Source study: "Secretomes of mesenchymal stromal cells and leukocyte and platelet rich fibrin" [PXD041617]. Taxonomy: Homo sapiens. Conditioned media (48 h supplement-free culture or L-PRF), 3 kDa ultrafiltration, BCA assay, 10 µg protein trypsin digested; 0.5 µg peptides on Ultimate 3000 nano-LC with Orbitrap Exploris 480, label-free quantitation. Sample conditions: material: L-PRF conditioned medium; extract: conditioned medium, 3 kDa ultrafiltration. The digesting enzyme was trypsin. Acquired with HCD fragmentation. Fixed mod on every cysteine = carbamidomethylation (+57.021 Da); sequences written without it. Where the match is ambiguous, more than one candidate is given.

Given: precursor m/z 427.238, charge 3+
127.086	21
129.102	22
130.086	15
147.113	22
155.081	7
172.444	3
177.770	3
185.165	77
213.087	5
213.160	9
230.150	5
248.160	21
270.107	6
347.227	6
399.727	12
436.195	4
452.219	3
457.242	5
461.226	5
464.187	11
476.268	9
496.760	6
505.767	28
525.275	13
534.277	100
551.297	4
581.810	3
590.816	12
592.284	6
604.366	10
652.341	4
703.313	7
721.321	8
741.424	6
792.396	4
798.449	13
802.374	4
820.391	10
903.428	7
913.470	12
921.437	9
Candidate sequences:
1. VIGPDGHKEVTK, 0.99
Modified residues: none
Formula: C56H94N16O18
Theoretical neutral mass: 1278.6932 Da
Matched intensity: 83%
Bonds covered: 11 of 11
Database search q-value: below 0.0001
Source protein: Fibrinogen alpha chain (FGA, P02671)
Position in protein: 469-480
Termini: one end was not made by the enzyme
Stretches of unproven order: none
Marked peaks:
127.09 internal GP-CO
129.10 y(1)-H2O
130.09 y(1)-NH3
147.11 y(1)
155.08 internal GP
185.17 a(2)
213.09 internal PD
213.16 b(2)
230.15 y(2)-H2O
248.16 y(2)
270.11 internal GPD
347.23 y(3)
399.73 y(7)^2
457.24 y(8)^2
476.27 y(4)
496.76 y(9)-H2O^2
505.77 y(9)^2
525.28 y(10)-H2O^2
534.28 y(10)^2
581.81 y(11)-H2O^2
590.82 y(11)^2
604.37 y(5)
741.42 y(6)
798.45 y(7)
913.47 y(8)